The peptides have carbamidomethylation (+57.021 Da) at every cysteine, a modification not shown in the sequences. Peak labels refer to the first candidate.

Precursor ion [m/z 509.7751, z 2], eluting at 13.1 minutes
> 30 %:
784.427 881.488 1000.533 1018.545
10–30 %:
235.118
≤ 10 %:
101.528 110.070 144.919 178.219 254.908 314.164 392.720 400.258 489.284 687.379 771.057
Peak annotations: 687.379 [y6]; 784.427 [y7]; 392.720 [y7++]; 881.488 [y8]; 235.118 [b2]; 314.164 [b3-H2O]; 1018.545 [precursor]; 110.070 [immonium H]
Candidates:
- HPPGTEKPR | 90%
Precursor mass error: +0.1 ppm
Bond coverage: 3 of 8
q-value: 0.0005
Order taken from the database: G4-R9

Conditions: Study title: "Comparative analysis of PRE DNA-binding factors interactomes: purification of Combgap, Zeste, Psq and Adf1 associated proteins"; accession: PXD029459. The sample analysed here came from Drosophila melanogaster. Experimental condition: strain: S2 cells; material: nuclear extract; extract: immunoprecipitation eluate. Protease used: trypsin. Spectrometer: Orbitrap Fusion Lumos.